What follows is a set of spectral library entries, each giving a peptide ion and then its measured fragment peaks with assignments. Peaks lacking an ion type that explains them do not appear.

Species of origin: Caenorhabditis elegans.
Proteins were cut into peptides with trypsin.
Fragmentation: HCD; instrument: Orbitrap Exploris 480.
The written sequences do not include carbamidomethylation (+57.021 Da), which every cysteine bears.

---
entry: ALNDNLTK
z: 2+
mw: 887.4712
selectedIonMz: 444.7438
ions:
- {productMz: 129.102, ab: 269, ion: "y1-H2O+"}
- {productMz: 130.086, ab: 136, ion: "y1-NH3+"}
- {productMz: 147.112, ab: 243, ion: "y1+"}
- {productMz: 157.133, ab: 999, ion: "a2+"}
- {productMz: 185.127, ab: 202, ion: "b2+"}
- {productMz: 248.160, ab: 106, ion: "y2+"}
- {productMz: 344.118, ab: 95, ion: "int(NDN)"}
- {productMz: 475.286, ab: 87, ion: "y4+"}
- {productMz: 590.313, ab: 136, ion: "y5+"}
- {productMz: 687.330, ab: 114, ion: "y6-NH3+"}
- {productMz: 704.355, ab: 729, ion: "y6+"}
Match confidence: 99%

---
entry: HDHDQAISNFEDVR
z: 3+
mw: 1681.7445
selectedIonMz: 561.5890
ions:
- {productMz: 120.080, ab: 566, ion: "imm(F)"}
- {productMz: 175.119, ab: 298, ion: "y1+"}
- {productMz: 202.081, ab: 119, ion: "int(SN)"}
- {productMz: 274.186, ab: 709, ion: "y2+"}
- {productMz: 317.121, ab: 982, ion: "b5++"}
- {productMz: 352.639, ab: 999, ion: "b6++"}
- {productMz: 389.213, ab: 149, ion: "y3+"}
- {productMz: 409.179, ab: 127, ion: "b7++"}
- {productMz: 443.694, ab: 120, ion: "b8-H2O++"}
- {productMz: 500.246, ab: 107, ion: "y4-H2O+"}
- {productMz: 505.175, ab: 260, ion: "b4+"}
- {productMz: 518.253, ab: 201, ion: "y4+"}
- {productMz: 633.237, ab: 217, ion: "b5+"}
- {productMz: 665.322, ab: 365, ion: "y5+"}
- {productMz: 704.264, ab: 687, ion: "b6+"}
- {productMz: 779.361, ab: 269, ion: "y6+"}
- {productMz: 849.370, ab: 179, ion: "y7-NH3+"}
- {productMz: 866.401, ab: 890, ion: "y7+"}
- {productMz: 979.474, ab: 148, ion: "y8+"}
Match confidence: 99%